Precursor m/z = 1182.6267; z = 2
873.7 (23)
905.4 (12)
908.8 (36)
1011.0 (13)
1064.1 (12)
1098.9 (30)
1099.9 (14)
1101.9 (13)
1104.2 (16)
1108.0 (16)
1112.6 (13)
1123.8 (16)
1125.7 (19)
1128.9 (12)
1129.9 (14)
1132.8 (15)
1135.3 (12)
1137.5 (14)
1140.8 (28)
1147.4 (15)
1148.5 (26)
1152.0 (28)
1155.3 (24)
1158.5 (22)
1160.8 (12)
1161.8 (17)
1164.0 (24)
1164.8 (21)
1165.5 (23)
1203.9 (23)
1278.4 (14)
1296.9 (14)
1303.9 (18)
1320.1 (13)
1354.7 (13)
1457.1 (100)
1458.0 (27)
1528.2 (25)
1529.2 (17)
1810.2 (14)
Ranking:
* LAEELPALAPGVGSSVPTADGGSLR 0.90
PTMs: none
Formula: C102H170N28O36
Mass error: +2.4 ppm
Intensity explained: 37%
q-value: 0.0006
Neutral mass: 2363.239 Da
Residues the ladder does not order: L1-L5, P6-L8, P10-V12, G13-V16, P17-R25
Peak identities:
873.7 (23) (y9)
905.4 (12) (y20 2+)
908.8 (36) (b9)
1011.0 (13) (n/a)
1064.1 (12) (n/a)
1098.9 (30) (n/a)
1099.9 (14) (n/a)
1101.9 (13) (n/a)
1104.2 (16) (n/a)
1108.0 (16) (n/a)
1112.6 (13) (n/a)
1123.8 (16) (n/a)
1125.7 (19) (n/a)
1128.9 (12) (y12-H2O)
1129.9 (14) (y12-NH3)
1132.8 (15) (n/a)
1135.3 (12) (n/a)
1137.5 (14) (n/a)
1140.8 (28) (n/a)
1147.4 (15) (n/a)
1148.5 (26) (n/a)
1152.0 (28) (n/a)
1155.3 (24) (n/a)
1158.5 (22) (n/a)
1160.8 (12) (n/a)
1161.8 (17) (b12)
1164.0 (24) (n/a)
1164.8 (21) (n/a)
1165.5 (23) (n/a)
1203.9 (23) (y13)
1278.4 (14) (n/a)
1296.9 (14) (n/a)
1303.9 (18) (n/a)
1320.1 (13) (n/a)
1354.7 (13) (n/a)
1457.1 (100) (y16)
1458.0 (27) (y16 iso1)
1528.2 (25) (y17)
1529.2 (17) (y17 iso1)
1810.2 (14) (n/a)

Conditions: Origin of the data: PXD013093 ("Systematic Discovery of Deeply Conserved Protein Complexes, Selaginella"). The sample derives from Selaginella moellendorffii. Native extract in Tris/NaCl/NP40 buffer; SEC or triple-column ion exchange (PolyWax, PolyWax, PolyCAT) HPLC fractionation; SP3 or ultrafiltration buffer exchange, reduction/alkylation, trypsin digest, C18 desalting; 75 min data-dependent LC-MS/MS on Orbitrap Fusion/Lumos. Conditions of this sample: run type: fraction series; material: green tissue; extract: native protein extract, size exclusion chromatography; fraction: SEC fraction 04. The digest was prepared with trypsin. Instrument for these spectra: Orbitrap Fusion Lumos. Fragment tolerance: 0.5 m/z.